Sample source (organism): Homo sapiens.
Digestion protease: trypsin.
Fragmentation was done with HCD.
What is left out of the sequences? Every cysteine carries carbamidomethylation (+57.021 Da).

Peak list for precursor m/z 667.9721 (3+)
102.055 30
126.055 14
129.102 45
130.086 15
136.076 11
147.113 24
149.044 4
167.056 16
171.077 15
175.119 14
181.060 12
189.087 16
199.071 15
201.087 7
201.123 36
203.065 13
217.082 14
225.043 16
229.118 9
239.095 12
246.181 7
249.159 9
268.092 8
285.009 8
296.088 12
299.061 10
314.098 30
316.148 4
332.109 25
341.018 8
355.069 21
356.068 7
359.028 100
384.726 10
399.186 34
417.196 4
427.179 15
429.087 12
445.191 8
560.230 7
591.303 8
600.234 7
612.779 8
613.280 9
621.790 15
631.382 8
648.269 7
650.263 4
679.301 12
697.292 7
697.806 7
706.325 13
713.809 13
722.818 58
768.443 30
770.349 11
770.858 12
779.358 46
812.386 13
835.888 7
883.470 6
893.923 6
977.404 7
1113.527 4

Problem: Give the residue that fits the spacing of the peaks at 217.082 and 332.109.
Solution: The spacing comes out at 115.027. That corresponds to aspartate (D), residue mass 115.027.

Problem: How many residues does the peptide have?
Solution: 17 amino acid residues.

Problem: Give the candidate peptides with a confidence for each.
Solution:
1) ESDILSDEDDDHRQTVK [0.99]

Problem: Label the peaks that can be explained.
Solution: 102.055: a1, 129.102: y1-H2O, 130.086: y1-NH3, 147.113: y1, 189.087: a2, 199.071: b2-H2O, 201.123: LS internal, 203.065: SD internal, 217.082: b2, 229.118: DI internal, 246.181: y2, 314.098: b3-H2O, 316.148: SDI internal, 332.109: b3, 384.726: y6²⁺, 417.196: a4, 427.179: b4-H2O, 445.191: b4, 612.779: y10-H2O²⁺, 613.280: y10-NH3²⁺, 621.790: y10²⁺, 631.382: y5, 679.301: y11²⁺, 713.809: y12-H2O²⁺, 722.818: y12²⁺, 768.443: y6, 770.349: y13-H2O²⁺, 779.358: y13²⁺, 883.470: y7, 1113.527: y9

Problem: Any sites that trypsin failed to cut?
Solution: No cut occurred after R13, so the count is 1.